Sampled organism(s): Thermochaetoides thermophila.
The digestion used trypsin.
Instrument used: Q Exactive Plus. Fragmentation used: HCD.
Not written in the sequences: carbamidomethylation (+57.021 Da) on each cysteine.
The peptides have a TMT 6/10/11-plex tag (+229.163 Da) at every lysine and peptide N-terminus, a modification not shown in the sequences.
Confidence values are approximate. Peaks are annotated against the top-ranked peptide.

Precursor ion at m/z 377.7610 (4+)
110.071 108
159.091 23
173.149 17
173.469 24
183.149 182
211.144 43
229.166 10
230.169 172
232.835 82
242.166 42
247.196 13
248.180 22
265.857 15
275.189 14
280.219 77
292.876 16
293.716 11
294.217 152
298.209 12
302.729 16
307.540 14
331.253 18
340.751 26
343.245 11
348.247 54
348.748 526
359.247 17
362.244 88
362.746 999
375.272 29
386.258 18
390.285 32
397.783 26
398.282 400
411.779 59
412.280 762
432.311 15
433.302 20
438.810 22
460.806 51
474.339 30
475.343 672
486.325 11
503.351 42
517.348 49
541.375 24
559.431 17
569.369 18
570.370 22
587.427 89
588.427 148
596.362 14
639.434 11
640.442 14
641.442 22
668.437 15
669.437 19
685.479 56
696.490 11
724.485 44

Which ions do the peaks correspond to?
- 475.343: y2
- 588.427: y3
- 685.479: y4
- 343.245: y4^2
- 587.427: b1
- 294.217: b1^2
- 724.485: b2
- 362.746: b2^2
- 242.166: b2^3
- 412.280: b3^2
- 275.189: b3^3
- 460.806: b4^2
- 307.540: b4^3
- 517.348: b5^2
- 359.247: y1-NH3
- 559.431: a1
- 696.490: a2
- 183.149: internal PI-CO
- 211.144: internal PI
- 110.071: imm(H)
- 230.169: cleaved tag

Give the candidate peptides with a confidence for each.
KHVPIVK
Certainty: 0.95